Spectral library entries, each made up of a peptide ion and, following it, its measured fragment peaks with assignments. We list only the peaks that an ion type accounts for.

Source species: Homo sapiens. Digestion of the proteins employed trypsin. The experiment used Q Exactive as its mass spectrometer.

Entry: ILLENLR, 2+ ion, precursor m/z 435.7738
86.097 Th / 100 <imm. L/I>
175.119 Th / 5 <y1>
199.180 Th / 20 <a2>
227.175 Th / 5 <b2>
402.246 Th / 6 <y3>
531.290 Th / 7 <y4>
644.371 Th / 23 <y5>
757.456 Th / 5 <y6>
Match probability: 98%